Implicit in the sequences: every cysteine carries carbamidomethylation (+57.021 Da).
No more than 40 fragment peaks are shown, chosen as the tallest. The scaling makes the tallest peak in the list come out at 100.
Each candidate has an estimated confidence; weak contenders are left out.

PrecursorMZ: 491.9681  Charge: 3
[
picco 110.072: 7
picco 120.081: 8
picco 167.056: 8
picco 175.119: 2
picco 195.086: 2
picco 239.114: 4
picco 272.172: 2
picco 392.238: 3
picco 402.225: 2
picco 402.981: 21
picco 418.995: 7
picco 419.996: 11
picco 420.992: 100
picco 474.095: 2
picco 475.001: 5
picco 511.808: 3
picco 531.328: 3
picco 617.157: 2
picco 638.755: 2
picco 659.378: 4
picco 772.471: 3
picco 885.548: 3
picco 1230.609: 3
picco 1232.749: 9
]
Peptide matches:
1) AGLPLHLIQVSGLR, probability 99%
Mods: none
Calculated mass: 1472.8827 Da
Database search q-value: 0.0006
Source protein: UDP-N-acetylglucosamine--N-acetylmuramyl-(pentapeptide) pyrophosphoryl-undecaprenol N-acetylglucosamine transferase (murG, Q9HW01)
Position in protein: 50-63
Interpreted peaks:
mz,ion
110.072,H immonium
175.119,y1
511.808,y9++
531.328,y5
659.378,y6
772.471,y7
885.548,y8
1232.749,y11

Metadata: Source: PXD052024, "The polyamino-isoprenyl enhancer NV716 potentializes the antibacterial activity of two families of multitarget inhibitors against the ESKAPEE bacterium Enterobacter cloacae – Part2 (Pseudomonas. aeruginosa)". The origin of the sample is Pseudomonas aeruginosa BWHPSA046. Sample details: strain: PAO1; material: total cell lysate; extract: streptavidin enrichment of desthiobiotin-clicked proteins. Enzymatic digestion was performed using trypsin. The measurements were made on Q Exactive Plus. Peaks come from MaxQuant's processed lists, in which most multiply charged fragments are given as 1+.